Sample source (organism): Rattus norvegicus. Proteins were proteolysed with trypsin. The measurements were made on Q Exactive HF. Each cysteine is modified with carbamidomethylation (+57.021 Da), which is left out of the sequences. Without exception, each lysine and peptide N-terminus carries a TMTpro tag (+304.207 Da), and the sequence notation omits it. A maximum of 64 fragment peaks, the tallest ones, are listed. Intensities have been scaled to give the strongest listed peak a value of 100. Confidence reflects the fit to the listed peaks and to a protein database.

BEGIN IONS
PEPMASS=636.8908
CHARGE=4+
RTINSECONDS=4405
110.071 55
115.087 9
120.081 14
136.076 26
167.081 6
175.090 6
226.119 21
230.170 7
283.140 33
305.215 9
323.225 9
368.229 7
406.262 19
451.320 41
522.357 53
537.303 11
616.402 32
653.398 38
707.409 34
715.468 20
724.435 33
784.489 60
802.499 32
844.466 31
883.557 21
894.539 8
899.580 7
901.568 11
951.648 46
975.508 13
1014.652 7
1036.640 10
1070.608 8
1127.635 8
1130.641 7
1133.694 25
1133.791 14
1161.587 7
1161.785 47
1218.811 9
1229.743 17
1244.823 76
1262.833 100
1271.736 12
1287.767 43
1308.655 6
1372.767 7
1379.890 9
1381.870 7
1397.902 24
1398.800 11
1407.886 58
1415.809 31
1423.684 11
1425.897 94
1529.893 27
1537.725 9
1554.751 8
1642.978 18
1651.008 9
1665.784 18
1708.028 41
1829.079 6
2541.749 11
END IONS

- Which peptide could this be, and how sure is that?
  KLTPITYPQGLAMAK
Conf.: 99%
Alternative assignments: none in contention

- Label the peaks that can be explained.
  136.08 Y immonium | 226.12 int PQ | 283.14 int PQG | 305.22 whole tag | 451.32 y1 | 522.36 y2 | 653.40 y3 | 707.41 y4-NH3 | 724.44 y4 | 894.54 y6 | 951.65 b3 | 1133.79 a5 | 1161.79 b5 | 1244.82 b6-H2O | 1262.83 b6 | 1397.90 a7 | 1407.89 b7-H2O | 1425.90 b7 | 1651.01 b9 | 1708.03 b10

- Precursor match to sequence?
  Referenced to the computed m/z of 636.8905, the error is +0.4 ppm.

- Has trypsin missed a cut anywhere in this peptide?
  The number of missed sites is 1: after K1.

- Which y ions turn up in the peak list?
  y1, y2, y3, y4 and y6.

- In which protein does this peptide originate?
  Ras-related C3 botulinum toxin substrate 1 (Rac1, Q6RUV5), residues 133 to 147; it is shared, with other genes numbering 1.